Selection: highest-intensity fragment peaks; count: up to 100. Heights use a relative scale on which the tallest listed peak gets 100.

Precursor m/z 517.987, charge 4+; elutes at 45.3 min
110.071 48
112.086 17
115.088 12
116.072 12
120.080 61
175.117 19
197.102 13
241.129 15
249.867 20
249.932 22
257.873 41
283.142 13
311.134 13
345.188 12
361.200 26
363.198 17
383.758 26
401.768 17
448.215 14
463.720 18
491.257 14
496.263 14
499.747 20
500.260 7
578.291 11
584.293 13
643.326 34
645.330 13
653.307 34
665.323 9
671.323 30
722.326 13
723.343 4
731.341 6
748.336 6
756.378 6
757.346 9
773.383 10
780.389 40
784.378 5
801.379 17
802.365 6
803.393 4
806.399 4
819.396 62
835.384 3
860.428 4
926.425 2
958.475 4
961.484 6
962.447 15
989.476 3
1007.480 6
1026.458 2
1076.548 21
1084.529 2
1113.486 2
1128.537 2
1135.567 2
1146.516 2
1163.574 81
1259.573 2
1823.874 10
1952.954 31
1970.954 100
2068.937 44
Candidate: FGRPGS[Phospho]SHSTRPGSSQSTR, probability 0.75 or FGRPGSS[Phospho]HSTRPGSSQSTR, probability 0.20
Precursor neutral mass: 2067.919 Da
Peak assignments, assuming the first: 110.071 [immonium H], 112.086 [immonium R-NH3], 120.080 [immonium F], 175.117 [y1], 345.188 [y3-H2O], 361.200 [b3], 363.198 [y3], 448.215 [b9-H3PO4++], 491.257 [y4], 578.291 [y5], 584.293 [b6-H3PO4], 665.323 [y6], 671.323 [b7-H3PO4], 801.379 [y8-H2O], 802.365 [y8-NH3], 819.396 [y8], 958.475 [y9-NH3], 1076.548 [y10], 1163.574 [y11], 1823.874 [y18-H3PO4], 2068.937 [precursor]

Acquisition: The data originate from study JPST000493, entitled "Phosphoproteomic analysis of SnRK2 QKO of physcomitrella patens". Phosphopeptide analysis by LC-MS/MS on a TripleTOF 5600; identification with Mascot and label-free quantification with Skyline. Proteins were proteolysed with trypsin. The spectra were recorded on TripleTOF 5600.